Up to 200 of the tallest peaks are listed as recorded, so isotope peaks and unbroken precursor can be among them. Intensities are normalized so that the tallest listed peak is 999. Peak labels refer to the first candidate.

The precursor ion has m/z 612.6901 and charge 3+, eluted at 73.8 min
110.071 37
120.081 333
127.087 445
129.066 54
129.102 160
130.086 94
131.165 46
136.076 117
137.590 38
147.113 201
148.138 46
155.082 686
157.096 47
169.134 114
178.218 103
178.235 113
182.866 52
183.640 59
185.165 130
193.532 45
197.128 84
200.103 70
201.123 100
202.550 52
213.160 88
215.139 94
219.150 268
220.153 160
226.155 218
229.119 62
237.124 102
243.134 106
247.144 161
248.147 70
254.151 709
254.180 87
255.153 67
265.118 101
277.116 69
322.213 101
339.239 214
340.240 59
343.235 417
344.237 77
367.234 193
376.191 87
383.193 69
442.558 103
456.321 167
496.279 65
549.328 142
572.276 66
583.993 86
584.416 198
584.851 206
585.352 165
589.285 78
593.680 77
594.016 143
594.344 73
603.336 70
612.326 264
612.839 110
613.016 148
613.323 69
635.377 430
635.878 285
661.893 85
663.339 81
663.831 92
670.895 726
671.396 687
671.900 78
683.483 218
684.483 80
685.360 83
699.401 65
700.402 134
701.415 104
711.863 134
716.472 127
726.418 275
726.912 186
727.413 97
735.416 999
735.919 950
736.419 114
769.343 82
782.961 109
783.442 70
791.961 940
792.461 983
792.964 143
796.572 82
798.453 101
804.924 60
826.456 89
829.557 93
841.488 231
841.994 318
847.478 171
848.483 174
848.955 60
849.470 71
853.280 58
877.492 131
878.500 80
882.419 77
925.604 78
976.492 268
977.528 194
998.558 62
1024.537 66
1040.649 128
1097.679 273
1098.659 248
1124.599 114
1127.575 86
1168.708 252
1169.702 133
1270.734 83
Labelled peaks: 147.113: y1 +K; 343.235: y3 +PV; 456.321: y4 +L; 584.416: y5 +K; 683.483: y6 +V; 796.572: y7 +L; 925.604: y8 +E; 1040.649: y9 +D; 549.328: y10²⁺ +G; 1168.708: y11 +A; 584.851: y11²⁺; 635.377: y12²⁺ +T; 670.895: y13²⁺ +A; 735.416: y14²⁺ +E; 791.961: y15²⁺ +L; 841.488: y16²⁺ +V; 593.680: y17³⁺ +P; 155.082: b2 +GP; 254.151: b3 +V; 367.234: b4 +L; 496.279: b5 +E; 129.102: y1-H2O; 130.086: y1-NH3; 661.893: y13-H2O²⁺; 726.418: y14-H2O²⁺; 782.961: y15-H2O²⁺; 783.442: y15-NH3²⁺; 127.087: a2; 226.155: a3; 339.239: a4; 129.066: internal-AG; 169.134: internal-PV-CO; 185.165: internal-VL-CO; 197.128: internal-PV; 213.160: internal-VL; 215.139: internal-LE-CO; 243.134: internal-LE; 255.153: b3 13C; 340.240: a4 13C; 344.237: y3 13C; 585.352: y11²⁺ 13C; 594.016: y17³⁺ 13C; 635.878: y12²⁺ 13C; 671.396: y13²⁺ 13C; 671.900: y13²⁺ 13C2; 684.483: y6 13C; 735.919: y14²⁺ 13C; 736.419: y14²⁺ 13C2; 792.461: y15²⁺ 13C; 792.964: y15²⁺ 13C2; 841.994: y16²⁺ 13C; 1169.702: y11 13C
Possible identities:
1) GPVLEATAGDELVKLPVK [secure, 99%]
Calculated monoisotopic mass: 1835.0404 Da | Precursor mass error: +4.4 ppm | Matched intensity: 65% | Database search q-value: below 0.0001 | Protein: Vascular endothelial growth factor receptor 3 (Flt4, P35917) | Residues whose order the peaks leave open: P16-V17

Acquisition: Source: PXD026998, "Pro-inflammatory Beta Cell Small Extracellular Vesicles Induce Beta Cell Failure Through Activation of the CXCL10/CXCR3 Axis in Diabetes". Taxonomy: Mus musculus. Cleaved with trypsin. Acquisition: HCD on Orbitrap Fusion Lumos.